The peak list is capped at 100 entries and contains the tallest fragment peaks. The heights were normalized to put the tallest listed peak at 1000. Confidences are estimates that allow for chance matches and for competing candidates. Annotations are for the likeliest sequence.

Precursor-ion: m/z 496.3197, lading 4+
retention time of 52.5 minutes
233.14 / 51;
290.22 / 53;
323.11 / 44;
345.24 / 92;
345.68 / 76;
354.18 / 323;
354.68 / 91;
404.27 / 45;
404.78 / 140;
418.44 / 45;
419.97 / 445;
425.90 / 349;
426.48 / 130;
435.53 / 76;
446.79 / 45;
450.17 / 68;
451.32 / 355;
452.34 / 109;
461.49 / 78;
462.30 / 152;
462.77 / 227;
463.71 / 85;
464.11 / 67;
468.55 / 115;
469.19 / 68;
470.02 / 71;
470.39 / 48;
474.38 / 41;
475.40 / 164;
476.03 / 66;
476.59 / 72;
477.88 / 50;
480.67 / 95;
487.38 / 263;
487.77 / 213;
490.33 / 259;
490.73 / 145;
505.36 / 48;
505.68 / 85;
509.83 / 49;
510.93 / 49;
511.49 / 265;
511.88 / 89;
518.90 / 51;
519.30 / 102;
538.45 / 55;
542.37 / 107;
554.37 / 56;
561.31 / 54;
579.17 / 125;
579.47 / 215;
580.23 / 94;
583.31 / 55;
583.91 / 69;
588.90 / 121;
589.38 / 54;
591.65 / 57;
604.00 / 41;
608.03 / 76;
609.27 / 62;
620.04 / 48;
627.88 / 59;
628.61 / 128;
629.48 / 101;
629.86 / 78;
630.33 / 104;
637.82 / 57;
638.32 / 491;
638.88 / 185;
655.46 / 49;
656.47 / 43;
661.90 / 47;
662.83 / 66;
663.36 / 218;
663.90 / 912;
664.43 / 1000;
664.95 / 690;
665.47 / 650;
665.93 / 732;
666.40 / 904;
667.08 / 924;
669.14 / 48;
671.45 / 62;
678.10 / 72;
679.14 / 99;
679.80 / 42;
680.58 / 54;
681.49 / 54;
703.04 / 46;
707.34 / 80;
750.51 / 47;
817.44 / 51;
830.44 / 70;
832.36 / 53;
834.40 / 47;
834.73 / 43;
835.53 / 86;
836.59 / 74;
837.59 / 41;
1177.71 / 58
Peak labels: y1 +K[TMTpro] at 451.32, y2 +Q at 579.47, y3 +Q at 707.34, y3^2+ at 354.18, b2^2+ +[TMTpro]-AK[TMTpro] at 404.78, b5^2+ +PLG at 538.45, b6^2+ +T at 588.90, b7^2+ +V at 638.32, y1 13C at 452.34
Best hit: [TMTpro]-AK[TMTpro]PLGTVQQK[TMTpro]
ID confidence: probable
Competing matches: -
Modifications: a TMTpro tag on the N-terminus, a TMTpro tag on K2 and a TMTpro tag on K10; Monoisotopic mass: 1981.2506 Da; Mass error: -0.4 ppm; Bond coverage: 6 of 9; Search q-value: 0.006; Precursor neutral mass: 1981.250 Da

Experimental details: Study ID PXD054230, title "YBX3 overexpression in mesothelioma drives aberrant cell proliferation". Source organism: Homo sapiens. Recorded for this sample: material: cultured cells; mixed conditions: mesothelioma patient-derived cell lines 7T, 8T, 13T and healthy primary control cells. The peptides come from proteins digested with trypsin. Spectra from Orbitrap Fusion Lumos, fragmentation method CID. Fragment masses are of low resolution, good to about 0.5 m/z.